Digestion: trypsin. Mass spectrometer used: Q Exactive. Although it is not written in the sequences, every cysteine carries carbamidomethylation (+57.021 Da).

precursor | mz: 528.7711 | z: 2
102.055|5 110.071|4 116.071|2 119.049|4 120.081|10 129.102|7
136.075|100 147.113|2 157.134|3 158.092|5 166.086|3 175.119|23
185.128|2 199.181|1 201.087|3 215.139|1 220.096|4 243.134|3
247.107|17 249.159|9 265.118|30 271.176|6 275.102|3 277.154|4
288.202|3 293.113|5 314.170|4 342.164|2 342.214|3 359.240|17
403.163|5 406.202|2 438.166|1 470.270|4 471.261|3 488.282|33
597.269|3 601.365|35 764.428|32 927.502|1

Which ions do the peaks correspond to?
102.055,a1
136.075,Y immonium
157.134,AL-28 internal
158.092,y1-17
175.119,y1
185.128,AL internal
201.087,EA internal
215.139,LE-28 internal
243.134,LE internal
249.159,YL-28 internal
265.118,a2
271.176,y2-17
275.102,b2-18
277.154,YL internal
288.202,y2
293.113,b2
314.170,LEA internal
342.214,y3-17
359.240,y3
438.166,b3-18
470.270,y4-18
488.282,y4
601.365,y5
764.428,y6

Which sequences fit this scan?
EYYLEALR (prob. 99%)